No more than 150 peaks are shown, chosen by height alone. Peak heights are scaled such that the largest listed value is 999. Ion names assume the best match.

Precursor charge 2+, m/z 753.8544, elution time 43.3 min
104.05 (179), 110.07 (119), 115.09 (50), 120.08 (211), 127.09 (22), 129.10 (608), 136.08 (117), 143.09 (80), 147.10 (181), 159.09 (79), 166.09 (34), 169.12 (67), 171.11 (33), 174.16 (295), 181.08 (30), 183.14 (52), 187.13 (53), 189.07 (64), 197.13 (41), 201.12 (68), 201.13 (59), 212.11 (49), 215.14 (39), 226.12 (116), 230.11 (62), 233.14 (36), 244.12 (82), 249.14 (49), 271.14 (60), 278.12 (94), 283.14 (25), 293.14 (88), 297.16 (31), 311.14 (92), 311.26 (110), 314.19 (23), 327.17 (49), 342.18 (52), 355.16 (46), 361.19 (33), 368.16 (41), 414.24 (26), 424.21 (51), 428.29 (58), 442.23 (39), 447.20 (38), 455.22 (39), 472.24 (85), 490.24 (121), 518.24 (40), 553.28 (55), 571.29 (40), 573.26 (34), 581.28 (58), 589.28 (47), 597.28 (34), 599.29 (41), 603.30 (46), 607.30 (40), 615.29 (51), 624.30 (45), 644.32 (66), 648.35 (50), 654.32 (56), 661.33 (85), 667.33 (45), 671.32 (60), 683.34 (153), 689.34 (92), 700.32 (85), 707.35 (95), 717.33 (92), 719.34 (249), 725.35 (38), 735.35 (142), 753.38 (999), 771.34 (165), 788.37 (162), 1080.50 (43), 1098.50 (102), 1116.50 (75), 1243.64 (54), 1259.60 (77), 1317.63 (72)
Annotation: [(278.12, "y3"), (719.34, "y8"), (271.14, "b4"), (342.18, "b5"), (603.30, "b7"), (717.33, "b8"), (788.37, "b9"), (1116.50, "b13"), (700.32, "b8-NH3"), (771.34, "b9-NH3"), (1098.50, "b13-H2O"), (226.12, "APG internal"), (442.23, "PGSSL internal"), (447.20, "ANFN internal"), (104.05, "M immonium"), (120.08, "F immonium")]
Call: GAAAANFNAPGSSLMGA
Probability: 90%
Chemical formula: C63H99N19O22S
Mass error: +0.6 ppm
Bond coverage: 7 of 16
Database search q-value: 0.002
Order not fixed by the main ion series: G1-A4, N6-F7, P10-S13, M15-A17

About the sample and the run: The proteins had been digested by trypsin.